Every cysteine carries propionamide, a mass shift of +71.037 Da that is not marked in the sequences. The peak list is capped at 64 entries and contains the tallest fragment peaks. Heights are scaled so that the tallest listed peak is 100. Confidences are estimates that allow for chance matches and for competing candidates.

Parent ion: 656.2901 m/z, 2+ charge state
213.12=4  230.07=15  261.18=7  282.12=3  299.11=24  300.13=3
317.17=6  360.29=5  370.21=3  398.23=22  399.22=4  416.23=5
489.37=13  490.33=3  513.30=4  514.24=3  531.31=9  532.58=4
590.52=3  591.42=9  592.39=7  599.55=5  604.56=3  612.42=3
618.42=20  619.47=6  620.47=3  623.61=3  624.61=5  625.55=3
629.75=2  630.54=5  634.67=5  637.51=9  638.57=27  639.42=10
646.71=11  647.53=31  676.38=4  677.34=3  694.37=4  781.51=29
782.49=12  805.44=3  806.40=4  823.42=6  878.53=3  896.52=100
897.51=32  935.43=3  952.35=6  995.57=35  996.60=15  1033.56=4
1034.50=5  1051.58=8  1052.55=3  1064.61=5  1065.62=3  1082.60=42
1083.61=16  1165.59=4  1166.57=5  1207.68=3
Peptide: NDSVDYEEVNK
Probability: 0.99
Molecular formula: C54H82N14O24 | Explained intensity: 78% | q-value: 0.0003 | Protein match: Phosphohexomutase (CD630_23180, Q185J2) | Measured neutral mass: 1310.566 Da | Order taken from the database: none
Annotation: 213.12 -> b2-NH3, 230.07 -> b2, 261.18 -> y2, 299.11 -> b3-H2O, 317.17 -> b3, 360.29 -> y3, 398.23 -> b4-H2O, 416.23 -> b4, 489.37 -> y4, 490.33 -> y4 M+1, 513.30 -> b5-H2O, 531.31 -> b5, 599.55 -> y10(2+), 618.42 -> y5, 619.47 -> y5 M+1, 647.53 -> precursor-H2O(2+), 676.38 -> b6-H2O, 694.37 -> b6, 781.51 -> y6, 782.49 -> y6 M+1, 805.44 -> b7-H2O, 806.40 -> b7-NH3, 823.42 -> b7, 878.53 -> y7-H2O, 896.52 -> y7, 897.51 -> y7 M+1, 935.43 -> b8-NH3, 952.35 -> b8, 995.57 -> y8, 996.60 -> y8 M+1, 1033.56 -> b9-H2O, 1034.50 -> b9-NH3, 1051.58 -> b9, 1052.55 -> b9 M+1, 1064.61 -> y9-H2O, 1082.60 -> y9, 1083.61 -> y9 M+1, 1165.59 -> b10

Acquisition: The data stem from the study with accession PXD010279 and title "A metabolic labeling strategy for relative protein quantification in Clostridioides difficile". Organism(s): Clostridioides difficile 630. Sample conditions: strain: 630Δerm; material: cells; extract: cytosolic protein fraction; medium: brain heart infusion (BHI) complex medium; time: late exponential phase; internal standard: 15N-labelled cells grown on 15N-CDCM. Peptides were produced with trypsin as the protease. The measurements used LTQ Orbitrap Velos as the mass spectrometer and CID for fragmentation. Fragment masses are of low resolution, good to about 0.5 m/z.